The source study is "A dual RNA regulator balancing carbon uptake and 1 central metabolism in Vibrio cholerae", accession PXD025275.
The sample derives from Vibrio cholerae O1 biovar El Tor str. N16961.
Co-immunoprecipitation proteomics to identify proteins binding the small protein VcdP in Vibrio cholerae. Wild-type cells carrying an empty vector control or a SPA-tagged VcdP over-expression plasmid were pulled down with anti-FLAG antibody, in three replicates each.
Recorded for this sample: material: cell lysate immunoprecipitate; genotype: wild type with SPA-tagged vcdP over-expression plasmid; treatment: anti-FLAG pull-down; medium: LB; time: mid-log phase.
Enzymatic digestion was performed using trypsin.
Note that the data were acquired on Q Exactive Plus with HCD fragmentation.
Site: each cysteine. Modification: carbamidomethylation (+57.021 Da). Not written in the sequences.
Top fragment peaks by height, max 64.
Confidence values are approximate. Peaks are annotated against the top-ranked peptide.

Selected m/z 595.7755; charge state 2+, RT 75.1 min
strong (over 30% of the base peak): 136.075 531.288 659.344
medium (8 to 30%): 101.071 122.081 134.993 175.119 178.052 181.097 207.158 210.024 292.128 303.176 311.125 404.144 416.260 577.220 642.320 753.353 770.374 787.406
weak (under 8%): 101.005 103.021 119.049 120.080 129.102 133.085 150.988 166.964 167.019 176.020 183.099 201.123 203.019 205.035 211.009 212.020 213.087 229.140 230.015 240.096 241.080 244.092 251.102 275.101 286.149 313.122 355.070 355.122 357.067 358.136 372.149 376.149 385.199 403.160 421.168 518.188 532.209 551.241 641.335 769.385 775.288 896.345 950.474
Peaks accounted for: y1 at 175.12 | y2 at 303.18 | y3 at 416.26 | y4 at 531.29 | y5 at 659.34 | y6 at 787.41 | y7 at 950.47 | b2 at 241.08 | b3 at 404.14 | b4 at 532.21 | b6 at 775.29 | y2-NH3 at 286.15 | y5-H2O at 641.34 | y5-NH3 at 642.32 | y6-H2O at 769.39 | y6-NH3 at 770.37 | y6-H2O^2 at 385.20 | a2 at 213.09 | a3 at 376.15 | internal-QD at 244.09 | internal-YQ at 292.13 | internal-QQD at 372.15 | internal-EYQ-H2O at 403.16 | internal-EYQ at 421.17 | imm. Q at 101.07 | imm. Y at 136.08
Best match: [Gln->pyro-Glu]-QEYQQDIQR - 99%
Formula: C50H75N15O19 | Theoretical neutral mass: 1189.5364 Da | Precursor mass error: +0.1 ppm | Matched intensity: 65% | Cleavages seen: 7 of 8 | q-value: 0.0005 | Protein: Transcriptional regulator, ArsR family (VC_1068, Q9KT37) | Organism: Vibrio cholerae | Neutral mass: 1189.536 Da | Stretches of unproven order: Q1-E2